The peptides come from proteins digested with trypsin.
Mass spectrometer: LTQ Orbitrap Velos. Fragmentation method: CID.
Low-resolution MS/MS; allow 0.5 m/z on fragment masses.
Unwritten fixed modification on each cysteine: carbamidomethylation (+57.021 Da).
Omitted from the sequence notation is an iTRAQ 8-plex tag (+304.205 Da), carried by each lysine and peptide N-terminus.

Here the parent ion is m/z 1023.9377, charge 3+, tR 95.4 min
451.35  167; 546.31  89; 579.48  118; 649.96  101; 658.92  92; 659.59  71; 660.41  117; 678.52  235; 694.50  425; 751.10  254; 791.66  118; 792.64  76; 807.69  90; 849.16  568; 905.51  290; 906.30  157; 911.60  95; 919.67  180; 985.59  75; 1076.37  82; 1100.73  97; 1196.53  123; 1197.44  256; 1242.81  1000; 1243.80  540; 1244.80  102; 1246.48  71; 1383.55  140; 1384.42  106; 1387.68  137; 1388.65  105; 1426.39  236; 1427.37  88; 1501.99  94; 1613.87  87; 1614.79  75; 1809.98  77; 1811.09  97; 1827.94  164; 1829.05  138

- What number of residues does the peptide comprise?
  Residues: 22.

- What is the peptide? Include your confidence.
  LQNPDLDSEALLTLPLLQLVQK
Confidence in the match: near certain

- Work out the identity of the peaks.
  y1 = 451.35 | y2 = 579.48 | y3 = 678.52 | y4 = 791.66 | y5 = 919.67 | y8 = 1242.81 | b2 = 546.31 | b3 = 660.41 | b6 = 985.59 | b7 = 1100.73 | b9 2+ = 658.92 | b10 = 1387.68 | b10 2+ = 694.50 | b11 2+ = 751.10 | b12 = 1613.87 | b12 2+ = 807.69 | b14 = 1827.94 | b17 2+ = 1076.37 | b20 2+ = 1246.48 | b13-H2O 2+ = 849.16 | b14-H2O = 1809.98 | b14-H2O 2+ = 905.51 | y4 13C = 792.64 | y8 13C = 1243.80 | b10 13C = 1388.65 | b12 13C = 1614.79 | b14 13C = 1829.05

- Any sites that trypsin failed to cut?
  There are none.

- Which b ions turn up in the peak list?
  b2, b3, b6, b7, b9, b10, b11, b12, b14, b17 and b20.